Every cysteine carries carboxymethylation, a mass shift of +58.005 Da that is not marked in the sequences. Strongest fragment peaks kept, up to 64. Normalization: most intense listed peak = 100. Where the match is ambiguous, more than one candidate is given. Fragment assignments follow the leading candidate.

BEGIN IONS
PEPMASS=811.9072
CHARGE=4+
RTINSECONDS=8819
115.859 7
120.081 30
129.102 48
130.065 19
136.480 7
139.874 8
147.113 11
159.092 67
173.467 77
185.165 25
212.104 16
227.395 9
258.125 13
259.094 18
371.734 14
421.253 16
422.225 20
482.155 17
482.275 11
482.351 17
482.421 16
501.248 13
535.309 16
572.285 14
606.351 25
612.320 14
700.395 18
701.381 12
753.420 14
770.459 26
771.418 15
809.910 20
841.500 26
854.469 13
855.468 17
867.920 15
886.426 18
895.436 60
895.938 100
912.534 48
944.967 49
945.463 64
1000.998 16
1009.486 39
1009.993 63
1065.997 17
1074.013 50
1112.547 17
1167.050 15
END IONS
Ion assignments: y1 +K 147.113 | y4 +SST 422.225 | y5 +L 535.309 | y6 +A 606.351 | y7 +F 753.420 | y8 +T 854.469 | y10 +EE 1112.547 | y16^2 895.436 | y17^2 +V 944.967 | y18^2 +E 1009.486 | y19^2 +E 1074.013 | y20^2 +W 1167.050 | b7 770.459 | b8 +A 841.500 | b8^2 421.253 | b9 +A 912.534 | y1-18 129.102 | y3-18^2 159.092 | y11-17^2 612.320 | y16-18^2 886.426 | a2 185.165 | internal PN 212.104 | internal AW 258.125 | internal EE 259.094 | internal PNFAA 501.248 | internal PNFAAA 572.285 | immonium F 120.081 | y16^2 M+1 895.938 | y17^2 M+1 945.463 | y18^2 M+1 1009.993
Call: VLKPNFAAAWEEVGDTFEKEETFALSSTK
P(correct): 0.99
Modifications: none
Molecular formula: C148H222N34O48
Monoisotopic mass: 3243.5976 Da
Precursor mass error: +0.7 ppm
Bond coverage: 14 of 28
Order taken from the database: V1-A7, G14-K19, S26-T28

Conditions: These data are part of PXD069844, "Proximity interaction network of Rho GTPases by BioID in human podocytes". The origin of the sample is Homo sapiens. The sample: material: immortalized podocytes, streptavidin pulldown; treatment: BioID bait Cdc42; genotype: wild type. Peptides were generated by digestion with trypsin. Acquired on Orbitrap Fusion.